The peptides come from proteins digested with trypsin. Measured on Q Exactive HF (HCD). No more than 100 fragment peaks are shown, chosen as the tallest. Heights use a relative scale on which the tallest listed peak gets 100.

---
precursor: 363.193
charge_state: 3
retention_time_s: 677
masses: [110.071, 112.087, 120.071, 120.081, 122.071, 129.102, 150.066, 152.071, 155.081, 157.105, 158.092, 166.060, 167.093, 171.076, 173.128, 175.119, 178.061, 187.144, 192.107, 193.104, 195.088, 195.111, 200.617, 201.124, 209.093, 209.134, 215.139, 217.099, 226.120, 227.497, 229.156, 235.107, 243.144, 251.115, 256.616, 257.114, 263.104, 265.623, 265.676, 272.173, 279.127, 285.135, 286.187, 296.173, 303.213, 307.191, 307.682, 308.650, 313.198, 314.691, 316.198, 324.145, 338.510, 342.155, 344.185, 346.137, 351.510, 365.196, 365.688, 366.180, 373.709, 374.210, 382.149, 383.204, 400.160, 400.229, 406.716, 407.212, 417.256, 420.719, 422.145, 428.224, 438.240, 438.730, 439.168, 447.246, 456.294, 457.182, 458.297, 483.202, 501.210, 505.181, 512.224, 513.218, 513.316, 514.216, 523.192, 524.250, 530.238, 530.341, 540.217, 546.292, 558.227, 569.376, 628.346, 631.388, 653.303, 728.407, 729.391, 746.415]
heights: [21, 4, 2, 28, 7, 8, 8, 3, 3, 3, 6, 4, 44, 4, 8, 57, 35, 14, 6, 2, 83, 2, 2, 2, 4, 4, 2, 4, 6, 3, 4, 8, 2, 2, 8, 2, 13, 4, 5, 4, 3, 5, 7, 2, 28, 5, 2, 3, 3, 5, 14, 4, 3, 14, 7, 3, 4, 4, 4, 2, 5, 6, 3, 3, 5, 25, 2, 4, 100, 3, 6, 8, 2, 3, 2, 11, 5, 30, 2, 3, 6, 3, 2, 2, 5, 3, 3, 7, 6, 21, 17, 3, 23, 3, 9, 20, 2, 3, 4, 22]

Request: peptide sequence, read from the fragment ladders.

Precursor record: m/z 363.193 | charge 3+ | neutral mass 1086.557 Da.

y series, read from the C-terminus, beginning at water plus a proton (19.018):
y1 175.119: +156.101 = R
y2 303.213: +128.094 = K
y3 417.256: +114.043 = N
y4 530.341: +113.085 = L/I
y5 631.388: +101.047 = T
y6 746.415: +115.027 = D
Interval from the last y ion to the full peptide (MH+): 341.15 = residues left unassigned

The b series goes from the N-terminus, and its starting value is a proton (1.007):
b2 195.088: +194.081 = maybe G + H; order not shown
b3 342.155: +147.067 = F
b4 457.182: +115.027 = D
b5 558.227: +101.045 = T

Putting the steps together: [194.081 Da]FDTLNKR. This is not a full sequence. Read L as L or I.

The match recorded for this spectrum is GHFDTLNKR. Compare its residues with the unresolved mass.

GH weighs 194.080, for the gap of 194.081.
The peptide's calculated mass is 1086.557 Da.

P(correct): 0.99
Peak identities: 110.071 imm. H; 112.087 imm. R-NH3; 120.081 imm. F; 158.092 y1-NH3; 167.093 a2; 175.119 y1; 187.144 int(TL-CO); 195.088 b2; 200.617 y3-NH3²⁺; 209.134 y3²⁺; 215.139 int(TL); 235.107 int(FD-CO); 243.144 int(NK); 263.104 int(FD); 265.676 y4²⁺; 285.135 int(HF); 286.187 y2-NH3; 303.213 y2; 307.191 y5-H2O²⁺; 307.682 y5-NH3²⁺; 316.198 y5²⁺; 324.145 b3-H2O; 342.155 b3; 344.185 y8³⁺; 365.196 y6-NH3²⁺; 373.709 y6²⁺; 400.160 int(HFD); 400.229 y3-NH3; 417.256 y3; 438.240 y7-H2O²⁺; 438.730 y7-NH3²⁺; 439.168 b4-H2O; 447.246 y7²⁺; 457.182 b4; 501.210 int(HFDT); 513.316 y4-NH3; 530.238 a5; 530.341 y4; 540.217 b5-H2O; 558.227 b5; 631.388 y5; 653.303 b6-H2O; 728.407 y6-H2O; 729.391 y6-NH3; 746.415 y6